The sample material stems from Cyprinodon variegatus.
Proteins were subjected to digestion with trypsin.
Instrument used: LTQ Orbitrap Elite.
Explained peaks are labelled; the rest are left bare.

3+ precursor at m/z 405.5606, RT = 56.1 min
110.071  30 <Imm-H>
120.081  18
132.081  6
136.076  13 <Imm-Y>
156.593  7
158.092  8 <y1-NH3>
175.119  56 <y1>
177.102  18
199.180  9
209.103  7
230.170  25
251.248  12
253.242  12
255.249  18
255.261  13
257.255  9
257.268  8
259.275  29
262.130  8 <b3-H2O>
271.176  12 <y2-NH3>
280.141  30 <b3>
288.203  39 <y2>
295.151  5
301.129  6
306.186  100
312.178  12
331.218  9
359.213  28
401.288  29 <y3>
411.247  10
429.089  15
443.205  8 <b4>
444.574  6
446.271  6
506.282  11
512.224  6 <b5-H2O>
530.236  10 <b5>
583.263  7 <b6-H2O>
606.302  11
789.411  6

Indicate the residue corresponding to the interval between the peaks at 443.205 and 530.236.
For a gap of 87.031, the match is serine (S), with residue mass 87.032.

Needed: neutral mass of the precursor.
1213.660 Da, i.e. (m/z − 1.00728) × 3.

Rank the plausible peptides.
#1 AAHYSANVIIR: 0.99

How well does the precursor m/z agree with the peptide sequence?
theoretical_mz=405.5595; error=+2.6 ppm.